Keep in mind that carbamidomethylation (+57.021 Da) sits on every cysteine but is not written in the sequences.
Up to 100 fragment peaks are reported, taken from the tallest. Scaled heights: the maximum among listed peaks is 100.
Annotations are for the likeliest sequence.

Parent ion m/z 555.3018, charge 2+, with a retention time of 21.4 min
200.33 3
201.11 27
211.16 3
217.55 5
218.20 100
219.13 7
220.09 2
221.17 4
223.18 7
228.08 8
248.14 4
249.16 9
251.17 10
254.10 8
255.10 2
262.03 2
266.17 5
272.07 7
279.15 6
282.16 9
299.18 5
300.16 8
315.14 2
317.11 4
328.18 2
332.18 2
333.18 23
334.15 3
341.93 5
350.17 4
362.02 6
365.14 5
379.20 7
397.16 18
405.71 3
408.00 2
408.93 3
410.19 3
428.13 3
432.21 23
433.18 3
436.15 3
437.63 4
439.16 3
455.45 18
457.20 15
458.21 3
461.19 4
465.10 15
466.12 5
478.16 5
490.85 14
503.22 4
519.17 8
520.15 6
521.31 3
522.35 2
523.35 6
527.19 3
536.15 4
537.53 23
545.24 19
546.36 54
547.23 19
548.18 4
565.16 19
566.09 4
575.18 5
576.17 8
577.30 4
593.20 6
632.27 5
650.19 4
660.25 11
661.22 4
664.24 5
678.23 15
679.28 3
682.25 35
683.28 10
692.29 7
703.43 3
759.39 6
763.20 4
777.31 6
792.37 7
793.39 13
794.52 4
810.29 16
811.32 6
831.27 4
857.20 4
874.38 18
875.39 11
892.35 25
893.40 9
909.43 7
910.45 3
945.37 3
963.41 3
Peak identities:
  218.20 y2
  546.36 prec-H2O++
  682.25 y6
  201.11 b2 or y2-NH3
  892.35 b8
  432.21 y4
  333.18 y3
  565.16 b5
  545.24 y5
  455.45 y8++
  874.38 b8-H2O
  810.29 y7
  678.23 b6
  490.85 y9++
  793.39 y7-NH3
  660.25 b6-H2O
  683.28 y6 iso1
  282.16 b3-H2O
  893.40 b8 iso1
  300.16 b3
  909.43 y8
  792.37 y7-H2O
  272.07 a3
  811.32 y7 iso1
  777.31 b7
  759.39 b7-H2O
  794.52 y7-NH3 iso1
  566.09 b5 iso1
  428.13 b4
  679.28 b6 iso1
  527.19 y5-H2O
  910.45 y8 iso1
  433.18 y4 iso1
  410.19 b4-H2O
  945.37 b9-H2O
Call: EAVQHIVDAK
Assignment confidence: 99%
PTMs: none
Theoretical neutral mass: 1108.5877 Da
Precursor mass error: +1.2 ppm
Explained intensity: 59%
Bond coverage: 8 of 9
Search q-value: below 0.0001
From protein: Uncharacterized ABC transporter extracellular-binding protein YurO (yurO, O32156)
Location: 362-371
Species: Bacillus subtilis
Observed mass: 1108.589 Da

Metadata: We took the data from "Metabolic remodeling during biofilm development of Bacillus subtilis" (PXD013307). This one is from Bacillus subtilis subsp. subtilis NCIB 3610 = ATCC 6051 = DSM 10. The sample: strain: NCIB 3610; material: pellicle biofilm cells; time: 32 h. enzyme=trypsin. Fragmentation technique: HCD. MS2 resolution: low (0.5 m/z tolerance).